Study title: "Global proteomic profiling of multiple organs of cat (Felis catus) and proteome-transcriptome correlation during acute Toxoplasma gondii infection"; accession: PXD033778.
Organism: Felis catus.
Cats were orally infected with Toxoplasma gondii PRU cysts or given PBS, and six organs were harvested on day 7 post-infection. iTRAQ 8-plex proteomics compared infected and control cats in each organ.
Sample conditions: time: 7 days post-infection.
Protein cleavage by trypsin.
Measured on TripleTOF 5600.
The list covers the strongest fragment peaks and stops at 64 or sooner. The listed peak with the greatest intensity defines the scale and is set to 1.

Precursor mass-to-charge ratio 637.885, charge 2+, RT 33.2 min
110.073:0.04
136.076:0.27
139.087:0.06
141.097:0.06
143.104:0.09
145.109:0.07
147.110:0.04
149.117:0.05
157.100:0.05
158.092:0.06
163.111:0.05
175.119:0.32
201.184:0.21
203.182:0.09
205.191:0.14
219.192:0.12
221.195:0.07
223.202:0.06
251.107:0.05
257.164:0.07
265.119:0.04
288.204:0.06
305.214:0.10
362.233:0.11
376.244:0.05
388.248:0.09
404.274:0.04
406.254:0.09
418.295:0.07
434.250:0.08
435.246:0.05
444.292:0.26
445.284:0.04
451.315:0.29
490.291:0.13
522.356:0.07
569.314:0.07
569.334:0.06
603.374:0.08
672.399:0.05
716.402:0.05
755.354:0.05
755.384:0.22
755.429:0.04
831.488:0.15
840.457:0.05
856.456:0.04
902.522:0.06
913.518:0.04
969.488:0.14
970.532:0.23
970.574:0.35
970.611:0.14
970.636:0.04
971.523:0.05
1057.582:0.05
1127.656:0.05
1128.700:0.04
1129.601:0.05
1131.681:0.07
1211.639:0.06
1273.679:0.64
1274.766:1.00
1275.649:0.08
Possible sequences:
- (itraq8)-GQILDAVVR - 99%
Modifications: an iTRAQ 8-plex tag on the N-terminus
Calculated monoisotopic mass: 1273.7661 Da
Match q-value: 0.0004
Protein: catechol O-methyltransferase (COMT, A0ABI7ZGY3)
Fragment annotation:
175.119	y1
444.292	y4
672.399	y6
362.233	b1
490.291	b2
603.374	b3
831.488	b5
902.522	b6
158.092	y1-17
257.164	y2-17
1274.766	precursor
305.214	intact tag